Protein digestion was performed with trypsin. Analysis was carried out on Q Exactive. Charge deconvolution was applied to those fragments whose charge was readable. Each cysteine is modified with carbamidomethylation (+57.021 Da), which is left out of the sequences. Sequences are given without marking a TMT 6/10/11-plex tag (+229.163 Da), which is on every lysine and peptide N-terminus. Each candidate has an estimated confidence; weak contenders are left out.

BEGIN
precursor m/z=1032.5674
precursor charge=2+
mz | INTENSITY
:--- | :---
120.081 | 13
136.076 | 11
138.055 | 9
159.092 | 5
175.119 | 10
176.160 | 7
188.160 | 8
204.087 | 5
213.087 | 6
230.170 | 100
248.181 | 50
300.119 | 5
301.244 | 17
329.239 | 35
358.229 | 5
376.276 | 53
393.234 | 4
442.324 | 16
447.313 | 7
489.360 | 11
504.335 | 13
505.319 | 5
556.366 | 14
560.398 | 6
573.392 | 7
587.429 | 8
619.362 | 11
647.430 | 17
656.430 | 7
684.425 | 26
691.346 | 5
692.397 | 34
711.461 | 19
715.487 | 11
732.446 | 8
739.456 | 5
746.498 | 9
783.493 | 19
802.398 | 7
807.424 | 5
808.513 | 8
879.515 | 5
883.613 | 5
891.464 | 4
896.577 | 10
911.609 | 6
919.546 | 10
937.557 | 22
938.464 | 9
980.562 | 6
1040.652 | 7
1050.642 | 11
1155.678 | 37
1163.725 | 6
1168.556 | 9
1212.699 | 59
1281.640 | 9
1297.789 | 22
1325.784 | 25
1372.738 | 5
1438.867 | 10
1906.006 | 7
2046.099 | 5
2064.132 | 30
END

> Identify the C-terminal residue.
Lysine, written K.

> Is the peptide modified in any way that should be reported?
No, nothing to report.

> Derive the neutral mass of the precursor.
2063.120 Da, where the mass equals 2 times (m/z − 1.00728).

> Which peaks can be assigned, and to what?
376.276 = y1 +K, 447.313 = y2 +A, 504.335 = y3 +G, 692.397 = y5 +GM, 807.424 = y6 +D, 938.464 = y7 +M, 1168.556 = y9 +TE, 1281.640 = y10 +L, 329.239 = b1 +V, 442.324 = b2 +I, 556.366 = b3 +N, 684.425 = b4 +Q, 783.493 = b5 +V, 896.577 = b6 +L, 1372.738 = b10, 301.244 = a1, 656.430 = a4, 2064.132 = prec, 230.170 = whole tag

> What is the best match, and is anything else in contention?
1. VINQVLTEMDGMGAK, 99%

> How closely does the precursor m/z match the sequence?
Theoretical m/z = 1032.5653, thus error = +2.0 ppm.

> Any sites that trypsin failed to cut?
Missed cleavages: none.

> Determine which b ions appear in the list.
b1, b2, b3, b4, b5, b6 and b10.